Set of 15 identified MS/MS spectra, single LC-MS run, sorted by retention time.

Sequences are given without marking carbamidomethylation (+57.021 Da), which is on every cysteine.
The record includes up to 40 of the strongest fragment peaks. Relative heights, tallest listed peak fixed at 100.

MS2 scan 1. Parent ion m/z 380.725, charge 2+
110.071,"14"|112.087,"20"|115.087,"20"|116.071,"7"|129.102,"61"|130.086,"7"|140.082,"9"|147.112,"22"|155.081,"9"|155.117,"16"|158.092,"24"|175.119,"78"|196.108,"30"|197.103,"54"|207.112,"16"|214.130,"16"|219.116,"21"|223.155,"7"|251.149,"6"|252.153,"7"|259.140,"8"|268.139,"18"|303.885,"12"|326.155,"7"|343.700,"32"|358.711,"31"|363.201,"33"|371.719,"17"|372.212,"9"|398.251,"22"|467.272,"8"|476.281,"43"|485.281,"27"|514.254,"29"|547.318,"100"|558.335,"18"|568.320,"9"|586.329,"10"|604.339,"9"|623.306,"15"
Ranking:
#1 GRALSTR	99%
Measured neutral mass: 759.435 Da
Annotation: imm(R-NH3) 112.087; y1-NH3 158.092; y1 175.119; b2-NH3 197.103; b2 214.130; y2-NH3 259.140; b3-NH3 268.139; y6-NH3++ 343.700; y3 363.201; p-H2O++ 371.719; p-NH3++ 372.212; b4 398.251; b5-H2O 467.272; y4 476.281; b5 485.281; y5 547.318; a6 558.335; b6-H2O 568.320; b6 586.329

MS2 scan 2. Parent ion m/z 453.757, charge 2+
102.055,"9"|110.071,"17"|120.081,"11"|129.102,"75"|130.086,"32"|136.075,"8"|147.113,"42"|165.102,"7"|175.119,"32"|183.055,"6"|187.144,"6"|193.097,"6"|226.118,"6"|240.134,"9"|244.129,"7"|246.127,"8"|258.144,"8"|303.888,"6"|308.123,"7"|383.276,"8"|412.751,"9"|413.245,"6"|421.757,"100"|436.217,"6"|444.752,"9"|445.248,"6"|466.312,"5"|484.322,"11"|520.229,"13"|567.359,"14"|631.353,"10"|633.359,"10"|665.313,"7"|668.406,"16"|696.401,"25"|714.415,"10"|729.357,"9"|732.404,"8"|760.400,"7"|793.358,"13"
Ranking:
#1 RLITM(ox)EK	98%
Measured neutral mass: 905.499 Da
Annotation: imm(E) 102.055; y1-H2O 129.102; y1-NH3 130.086; y1 147.113; y2-H2O 258.144; b3 383.276; p-CH4SO++ 421.757; p-H2O++ 444.752; p-NH3++ 445.248; b4-H2O 466.312; b4 484.322; b5-CH4SO 567.359; b5 631.353; b6-CH4SO 696.401; a6 732.404; b6 760.400

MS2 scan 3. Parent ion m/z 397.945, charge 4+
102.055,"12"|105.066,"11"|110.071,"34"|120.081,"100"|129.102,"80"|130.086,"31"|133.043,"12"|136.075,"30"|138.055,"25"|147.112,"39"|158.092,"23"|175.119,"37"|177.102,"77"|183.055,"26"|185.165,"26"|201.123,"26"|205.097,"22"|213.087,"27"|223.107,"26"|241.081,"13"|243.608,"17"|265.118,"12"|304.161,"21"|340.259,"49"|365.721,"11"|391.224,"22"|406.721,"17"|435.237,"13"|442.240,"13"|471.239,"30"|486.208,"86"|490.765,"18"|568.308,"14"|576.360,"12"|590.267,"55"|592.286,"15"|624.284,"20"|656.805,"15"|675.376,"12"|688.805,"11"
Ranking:
#1 IVEYEKEM(ox)EKM(ox)K	90%
Measured neutral mass: 1587.751 Da
Annotation: imm(E) 102.055; y1-H2O 129.102; y1-NH3 130.086; imm(Y) 136.075; y1 147.112; a2 185.165; y9-CH4SO++ 592.286; y9++ 624.284; y10-CH4SO++ 656.805; y10++ 688.805

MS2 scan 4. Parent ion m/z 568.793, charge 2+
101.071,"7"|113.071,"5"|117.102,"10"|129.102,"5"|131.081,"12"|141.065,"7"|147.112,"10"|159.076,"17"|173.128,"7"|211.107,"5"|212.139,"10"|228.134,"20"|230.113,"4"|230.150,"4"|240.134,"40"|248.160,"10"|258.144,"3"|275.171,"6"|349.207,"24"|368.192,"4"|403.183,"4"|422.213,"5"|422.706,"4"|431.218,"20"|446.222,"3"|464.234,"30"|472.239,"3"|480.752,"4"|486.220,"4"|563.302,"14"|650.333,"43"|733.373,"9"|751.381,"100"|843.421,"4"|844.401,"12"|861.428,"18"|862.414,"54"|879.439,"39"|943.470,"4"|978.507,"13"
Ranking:
#1 GTVQTSVDTTK	99%
Measured neutral mass: 1135.571 Da
Annotation: imm(Q) 101.071; y1-H2O 129.102; a2 131.081; b2-H2O 141.065; y1 147.112; b2 159.076; int(VQ) 228.134; int(QT) 230.113; a3 230.150; b3-H2O 240.134; y2 248.160; b3 258.144; y3 349.207; b4-H2O 368.192; int(TSVD) 403.183; y8-H2O++ 431.218; y4-H2O 446.222; y4 464.234; y9-H2O++ 480.752; y5 563.302; y6 650.333; y7-H2O 733.373; y7 751.381; y8-H2O 861.428; y8-NH3 862.414; y8 879.439; y9 978.507

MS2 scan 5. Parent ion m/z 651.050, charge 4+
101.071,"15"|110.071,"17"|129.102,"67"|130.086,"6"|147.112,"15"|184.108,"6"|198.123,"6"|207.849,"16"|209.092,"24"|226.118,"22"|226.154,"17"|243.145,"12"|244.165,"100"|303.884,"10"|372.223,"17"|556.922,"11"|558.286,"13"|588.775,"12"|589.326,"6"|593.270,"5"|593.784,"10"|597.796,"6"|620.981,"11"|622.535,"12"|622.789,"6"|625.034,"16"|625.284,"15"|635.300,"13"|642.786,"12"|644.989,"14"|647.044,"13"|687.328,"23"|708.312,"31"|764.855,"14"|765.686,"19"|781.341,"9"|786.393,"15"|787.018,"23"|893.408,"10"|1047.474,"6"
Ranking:
#1 NKNDSEKEQISSGHNM(ox)VEGEGAPK	99%
Measured neutral mass: 2600.171 Da
Annotation: imm(Q) 101.071; imm(H) 110.071; y1-H2O 129.102; y1-NH3 130.086; y1 147.112; b2-NH3 226.118; y2-H2O 226.154; b2 243.145; y2 244.165; y4 372.223; b15+++ 556.922; y6 558.286; b10++ 593.784; y23++++ 622.535; y23++++ 13C 622.789; y7 687.328; y14++ 708.312; y15++ 764.855; y8 786.393; y22+++ 787.018; y17++ 893.408; y10 1047.474

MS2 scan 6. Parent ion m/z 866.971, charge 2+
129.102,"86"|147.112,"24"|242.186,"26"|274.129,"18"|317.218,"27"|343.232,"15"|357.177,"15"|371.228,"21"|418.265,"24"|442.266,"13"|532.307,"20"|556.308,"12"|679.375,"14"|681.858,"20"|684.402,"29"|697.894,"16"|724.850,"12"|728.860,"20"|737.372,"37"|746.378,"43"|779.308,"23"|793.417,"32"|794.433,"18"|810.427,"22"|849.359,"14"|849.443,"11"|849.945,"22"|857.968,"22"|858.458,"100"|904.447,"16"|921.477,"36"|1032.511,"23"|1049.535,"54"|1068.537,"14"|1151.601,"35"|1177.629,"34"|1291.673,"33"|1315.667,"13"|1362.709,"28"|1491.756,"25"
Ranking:
#1 LKEANKQQNFNTGIK	99%
Measured neutral mass: 1731.927 Da
Annotation: y1-H2O 129.102; y1 147.112; b2 242.186; y3 317.218; a3 343.232; b3 371.228; y4 418.265; b4 442.266; y5 532.307; b5 556.308; y6 679.375; y12++ 681.858; b6 684.402; b13-NH3++ 728.860; b13++ 737.372; y13++ 746.378; y7 793.417; y14++ 810.427; p-H2O++ 857.968; p-NH3++ 858.458; y8-NH3 904.447; y8 921.477; y9-NH3 1032.511; y9 1049.535; y10 1177.629; y11 1291.673; b11 1315.667; y12 1362.709; y13 1491.756

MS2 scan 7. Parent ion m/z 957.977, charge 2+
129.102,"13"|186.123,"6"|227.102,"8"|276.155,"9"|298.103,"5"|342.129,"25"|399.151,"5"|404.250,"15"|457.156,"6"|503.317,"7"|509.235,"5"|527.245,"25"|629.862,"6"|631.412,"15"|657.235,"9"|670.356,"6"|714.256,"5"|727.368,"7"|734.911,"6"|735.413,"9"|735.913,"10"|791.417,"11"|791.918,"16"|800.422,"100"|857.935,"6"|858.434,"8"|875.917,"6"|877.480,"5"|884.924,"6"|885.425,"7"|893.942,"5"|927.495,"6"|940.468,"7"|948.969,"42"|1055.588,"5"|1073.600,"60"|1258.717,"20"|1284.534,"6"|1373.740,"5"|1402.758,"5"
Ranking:
#1 EADPEDGKPVMDKVKEK	99%
Measured neutral mass: 1913.939 Da
Annotation: y1-H2O 129.102; int(GK) 186.123; int(PE) 227.102; y2 276.155; b3-H2O 298.103; int(DPE) 342.129; int(PEDG) 399.151; y3 404.250; int(DPED) 457.156; y4 503.317; int(PEDGK) 527.245; y11++ 629.862; y5 631.412; b6 657.235; int(PVMDKV) 670.356; b7 714.256; y14-H2O++ 791.417; y14-H2O++ 13C 791.918; y14++ 800.422; y15++ 857.935; y15++ 13C 858.434; b16-H2O++ 875.917; y7 877.480; b16++ 884.924; b16++ 13C 885.425; p-H2O++ 948.969; y9-H2O 1055.588; y9 1073.600; y11 1258.717; b12 1284.534; y12 1373.740

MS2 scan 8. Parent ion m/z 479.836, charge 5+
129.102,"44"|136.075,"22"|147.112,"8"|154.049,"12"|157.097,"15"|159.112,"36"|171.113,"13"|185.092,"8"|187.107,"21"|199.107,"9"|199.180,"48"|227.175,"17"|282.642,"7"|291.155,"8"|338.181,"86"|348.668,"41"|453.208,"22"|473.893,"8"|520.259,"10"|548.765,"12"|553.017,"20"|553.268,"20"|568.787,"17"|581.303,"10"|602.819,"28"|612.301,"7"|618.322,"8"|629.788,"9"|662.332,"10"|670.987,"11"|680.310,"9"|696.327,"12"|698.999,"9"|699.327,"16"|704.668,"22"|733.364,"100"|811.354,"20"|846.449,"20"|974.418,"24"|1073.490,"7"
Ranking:
#1 VSPTGEKVTHTGQVYDDKDYR	99%
Measured neutral mass: 2394.144 Da
Annotation: imm(Y) 136.075; int(SP-CO) 157.097; a2 159.112; int(PT-CO) 171.113; int(SP) 185.092; b2 187.107; int(PT) 199.107; y4-NH3++ 282.642; y4++ 291.155; y2 338.181; y5++ 348.668; y3 453.208; y4 581.303; y10++ 629.788; y17+++ 670.987; y11++ 680.310; y5 696.327; y18+++ 704.668; y6 811.354; y7 974.418; y8 1073.490

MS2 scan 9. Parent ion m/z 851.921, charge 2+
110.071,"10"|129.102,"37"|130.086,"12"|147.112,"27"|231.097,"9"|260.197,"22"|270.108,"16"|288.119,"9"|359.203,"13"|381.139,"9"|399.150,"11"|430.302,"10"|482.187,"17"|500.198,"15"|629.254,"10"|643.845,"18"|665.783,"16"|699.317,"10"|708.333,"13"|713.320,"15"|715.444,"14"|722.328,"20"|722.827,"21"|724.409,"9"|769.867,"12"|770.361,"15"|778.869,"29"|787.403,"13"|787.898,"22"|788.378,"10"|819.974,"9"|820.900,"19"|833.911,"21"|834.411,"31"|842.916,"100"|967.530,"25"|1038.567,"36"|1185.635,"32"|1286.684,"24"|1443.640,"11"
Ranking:
#1 EGTETFADHREGILK	99%
Measured neutral mass: 1701.827 Da
Annotation: imm(H) 110.071; y1-H2O 129.102; y1-NH3 130.086; y1 147.112; int(TE) 231.097; y2 260.197; b3-H2O 270.108; b3 288.119; b4-H2O 399.150; y4 430.302; b5-H2O 500.198; y11++ 643.845; b12++ 665.783; b13-H2O++ 713.320; y6 715.444; b13++ 722.328; b13++ 13C 722.827; b14-H2O++ 769.867; b14-NH3++ 770.361; b14++ 778.869; y14++ 787.403; y14++ 13C 787.898; p-H2O++ 842.916; y8 967.530; y9 1038.567; y10 1185.635; y11 1286.684; b13 1443.640

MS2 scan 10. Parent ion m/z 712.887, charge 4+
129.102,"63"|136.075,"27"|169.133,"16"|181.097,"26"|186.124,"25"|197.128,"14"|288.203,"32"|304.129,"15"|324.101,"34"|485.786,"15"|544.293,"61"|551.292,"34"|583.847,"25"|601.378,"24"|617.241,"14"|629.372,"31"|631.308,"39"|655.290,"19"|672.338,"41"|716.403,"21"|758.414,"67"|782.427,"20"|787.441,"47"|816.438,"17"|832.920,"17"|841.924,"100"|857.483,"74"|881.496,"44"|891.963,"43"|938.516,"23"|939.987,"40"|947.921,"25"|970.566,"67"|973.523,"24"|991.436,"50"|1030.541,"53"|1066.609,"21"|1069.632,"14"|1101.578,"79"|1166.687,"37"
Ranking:
#1 VRAVNANGVGKPSDTSEPVLVEARPGTK	90%
Measured neutral mass: 2847.519 Da
Annotation: y1-H2O 129.102; int(PV-CO) 169.133; int(GK) 186.124; int(PV) 197.128; y9++ 485.786; y11++ 583.847; int(PSDTSE) 617.241; y6 629.372; y7 758.414; b8 782.427; b24+++ 816.438; b17-H2O++ 832.920; b17++ 841.924; y8 857.483; b9 881.496; y17++ 891.963; b10 938.516; b19++ 939.987; y9 970.566; b11 1066.609; y10 1069.632; b22-H2O++ 1101.578; y11 1166.687
Further peaks fit a co-eluting peptide: YCAGWADKIQGR (2+, m/z 712.84): b2 324.101; y5 601.378; y6 716.403; y7 787.441; y8 973.523; y9 1030.541

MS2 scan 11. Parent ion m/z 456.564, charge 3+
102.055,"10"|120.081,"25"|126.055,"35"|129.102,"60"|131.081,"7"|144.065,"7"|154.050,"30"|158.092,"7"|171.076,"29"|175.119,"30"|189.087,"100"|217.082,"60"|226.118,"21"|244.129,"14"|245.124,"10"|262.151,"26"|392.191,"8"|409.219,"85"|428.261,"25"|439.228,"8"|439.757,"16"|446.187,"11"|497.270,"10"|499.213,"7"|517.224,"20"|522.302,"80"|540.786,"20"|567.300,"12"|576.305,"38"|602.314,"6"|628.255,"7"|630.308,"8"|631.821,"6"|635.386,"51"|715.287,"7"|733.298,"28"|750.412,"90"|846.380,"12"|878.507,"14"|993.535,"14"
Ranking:
#1 SEASDKDILFSR	99%
Measured neutral mass: 1366.670 Da
Annotation: imm(E) 102.055; imm(F) 120.081; y1-NH3 158.092; y1 175.119; a2 189.087; b2 217.082; int(DK) 244.129; y2-NH3 245.124; y2 262.151; y3-NH3 392.191; y3 409.219; y7++ 439.757; int(SDKD) 446.187; y8++ 497.270; y4 522.302; y9++ 540.786; y10-H2O++ 567.300; y10++ 576.305; y11-H2O++ 631.821; y5 635.386; b7-H2O 715.287; b7 733.298; y6 750.412; b8 846.380; y7 878.507; y8 993.535

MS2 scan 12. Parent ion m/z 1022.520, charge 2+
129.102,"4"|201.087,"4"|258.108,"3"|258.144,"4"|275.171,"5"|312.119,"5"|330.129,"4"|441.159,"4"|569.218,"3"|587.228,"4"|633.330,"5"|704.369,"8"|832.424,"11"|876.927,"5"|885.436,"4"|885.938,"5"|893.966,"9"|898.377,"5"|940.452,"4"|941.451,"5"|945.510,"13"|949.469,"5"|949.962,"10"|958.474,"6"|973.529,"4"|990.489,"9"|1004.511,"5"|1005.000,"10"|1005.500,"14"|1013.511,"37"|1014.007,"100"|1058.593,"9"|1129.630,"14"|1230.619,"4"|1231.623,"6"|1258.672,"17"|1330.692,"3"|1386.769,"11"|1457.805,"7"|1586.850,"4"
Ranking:
#1 QEAEEAKEALLQASRDQK	99%
Measured neutral mass: 2043.025 Da
Annotation: y1-H2O 129.102; int(EA) 201.087; b2 258.108; y2-NH3 258.144; y2 275.171; b3-NH3 312.119; int(EAE) 330.129; b4-NH3 441.159; b5-H2O 569.218; b5 587.228; y5 633.330; y6 704.369; y7 832.424; b16-NH3++ 876.927; b16++ 885.436; b16++ 13C 885.938; y16++ 893.966; b8-NH3 898.377; b17-H2O++ 940.452; y8 945.510; b17++ 949.469; p-H2O++ 1013.511; p-NH3++ 1014.007; y9 1058.593; y10 1129.630; y11 1258.672; y12 1386.769; y13 1457.805; y14 1586.850

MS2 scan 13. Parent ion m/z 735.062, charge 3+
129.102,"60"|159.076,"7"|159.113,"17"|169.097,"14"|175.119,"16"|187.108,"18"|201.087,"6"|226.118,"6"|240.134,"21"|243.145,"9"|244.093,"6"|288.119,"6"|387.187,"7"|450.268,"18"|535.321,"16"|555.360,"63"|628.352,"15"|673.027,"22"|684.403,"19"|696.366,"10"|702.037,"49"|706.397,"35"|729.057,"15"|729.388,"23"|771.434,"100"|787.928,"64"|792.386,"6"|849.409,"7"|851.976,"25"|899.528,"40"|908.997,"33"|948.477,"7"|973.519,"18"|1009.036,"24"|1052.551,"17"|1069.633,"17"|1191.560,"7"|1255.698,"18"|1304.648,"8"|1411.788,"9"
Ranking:
#1 VSAENKYGVGEGLKSEPIVAR	99%
Measured neutral mass: 2202.164 Da
Annotation: int(SA) 159.076; a2 159.113; b2-H2O 169.097; y1 175.119; b2 187.108; int(AE) 201.087; b3-H2O 240.134; int(NK) 243.145; int(EN) 244.093; int(SAE) 288.119; b4 387.187; y8++ 450.268; y10++ 535.321; y5 555.360; y12++ 628.352; y19+++ 673.027; y6 684.403; y20+++ 702.037; y14++ 706.397; p-H2O+++ 729.057; p-NH3+++ 729.388; y7 771.434; y15++ 787.928; b7 792.386; b8 849.409; y16++ 851.976; y8 899.528; y17++ 908.997; b9 948.477; y18++ 973.519; y19++ 1009.036; y20++ 1052.551; y10 1069.633; b12 1191.560; y12 1255.698; b13 1304.648; y14 1411.788

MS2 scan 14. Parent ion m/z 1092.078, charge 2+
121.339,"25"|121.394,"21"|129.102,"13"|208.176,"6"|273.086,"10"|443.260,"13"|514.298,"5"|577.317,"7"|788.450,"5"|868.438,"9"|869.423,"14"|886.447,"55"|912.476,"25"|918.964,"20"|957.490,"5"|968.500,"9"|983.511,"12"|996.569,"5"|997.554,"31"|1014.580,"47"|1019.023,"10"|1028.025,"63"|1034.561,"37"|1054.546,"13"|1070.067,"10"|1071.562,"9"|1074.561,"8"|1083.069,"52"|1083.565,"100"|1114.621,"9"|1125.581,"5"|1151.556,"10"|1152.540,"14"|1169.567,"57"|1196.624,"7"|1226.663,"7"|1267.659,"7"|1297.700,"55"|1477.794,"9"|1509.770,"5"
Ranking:
#1 DRFRVPDAPDQPIVTEVTK	99%
Measured neutral mass: 2182.141 Da
Annotation: y1-H2O 129.102; y5 577.317; b7-H2O 868.438; b7-NH3 869.423; b7 886.447; b16++ 918.964; b8 957.490; b17++ 968.500; y9-H2O 996.569; y9-NH3 997.554; y9 1014.580; b18++ 1019.023; y18++ 1034.561; b9 1054.546; p-H2O++ 1083.069; p-NH3++ 1083.565; b10-H2O 1151.556; b10-NH3 1152.540; b10 1169.567; y11 1226.663; y12 1297.700; y14 1509.770

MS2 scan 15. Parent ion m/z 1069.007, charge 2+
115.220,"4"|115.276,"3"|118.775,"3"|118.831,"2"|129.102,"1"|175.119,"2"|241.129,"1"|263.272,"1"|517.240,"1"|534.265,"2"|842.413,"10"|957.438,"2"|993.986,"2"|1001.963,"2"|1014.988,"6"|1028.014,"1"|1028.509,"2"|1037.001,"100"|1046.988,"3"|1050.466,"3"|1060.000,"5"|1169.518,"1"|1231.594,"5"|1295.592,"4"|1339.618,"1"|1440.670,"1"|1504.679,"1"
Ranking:
#1 TRFEVTGLM(ox)EDTQYQFR	90%
Measured neutral mass: 2135.999 Da
Annotation: y1 175.119; b2-NH3 241.129; b4-NH3 517.240; b4 534.265; y6 842.413; y7 957.438; p-CH4SO++ 1037.001; p-H2O++ 1060.000; y9-CH4SO 1169.518; b11-CH4SO 1231.594; b11 1295.592; y11-CH4SO 1339.618; y12-CH4SO 1440.670; y12 1504.679

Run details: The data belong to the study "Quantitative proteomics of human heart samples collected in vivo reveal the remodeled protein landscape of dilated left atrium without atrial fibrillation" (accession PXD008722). Sample source (organism): Homo sapiens. Sample details: material: right atrium biopsy; clinical group: mitral valve regurgitation; fraction: 9. The enzyme used for digestion was trypsin. The instrument was Q Exactive, and the fragmentation method was HCD.